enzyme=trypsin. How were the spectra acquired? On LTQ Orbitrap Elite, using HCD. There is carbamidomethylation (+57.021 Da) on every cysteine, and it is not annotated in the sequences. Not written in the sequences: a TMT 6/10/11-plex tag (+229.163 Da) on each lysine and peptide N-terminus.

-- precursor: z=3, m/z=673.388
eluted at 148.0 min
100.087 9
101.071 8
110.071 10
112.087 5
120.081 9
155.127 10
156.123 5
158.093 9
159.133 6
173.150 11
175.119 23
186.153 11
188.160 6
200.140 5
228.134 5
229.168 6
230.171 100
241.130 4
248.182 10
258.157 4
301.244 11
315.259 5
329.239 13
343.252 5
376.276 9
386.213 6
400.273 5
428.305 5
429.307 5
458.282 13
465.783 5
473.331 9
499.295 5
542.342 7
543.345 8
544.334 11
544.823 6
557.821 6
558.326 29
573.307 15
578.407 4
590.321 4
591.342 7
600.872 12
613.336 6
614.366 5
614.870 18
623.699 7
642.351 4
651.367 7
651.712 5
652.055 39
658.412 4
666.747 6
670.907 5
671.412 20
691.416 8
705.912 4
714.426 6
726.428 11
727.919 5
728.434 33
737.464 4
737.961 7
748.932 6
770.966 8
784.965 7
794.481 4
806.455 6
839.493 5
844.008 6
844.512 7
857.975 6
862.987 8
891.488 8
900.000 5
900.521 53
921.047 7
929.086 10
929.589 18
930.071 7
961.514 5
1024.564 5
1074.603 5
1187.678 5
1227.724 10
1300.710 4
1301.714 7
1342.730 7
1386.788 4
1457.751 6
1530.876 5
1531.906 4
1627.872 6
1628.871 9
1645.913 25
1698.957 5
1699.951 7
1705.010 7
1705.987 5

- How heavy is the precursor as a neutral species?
  Taking the proton mass 1.00728 off the m/z and then multiplying by 3 gives 2017.142 Da.

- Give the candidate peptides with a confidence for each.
  1) LDDKGQILNIQM[Oxidation]R	99%

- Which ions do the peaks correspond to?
  101.071 immonium Q, 112.087 immonium R-NH3, 158.093 y1-NH3, 175.119 y1, 230.171 intact tag, 258.157 y2-CH4SO, 315.259 a1, 343.252 b1, 386.213 y3-CH4SO, 458.282 b2, 465.783 b4²⁺, 499.295 y4-CH4SO, 558.326 b6²⁺, 573.307 b3, 614.870 b7²⁺, 652.055 p-CH4SO³⁺, 671.412 b8²⁺, 726.428 y6-CH4SO, 728.434 b9²⁺, 784.965 b10²⁺

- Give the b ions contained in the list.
  b1, b2, b3, b4, b6, b7, b8, b9 and b10.

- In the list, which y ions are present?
  y1.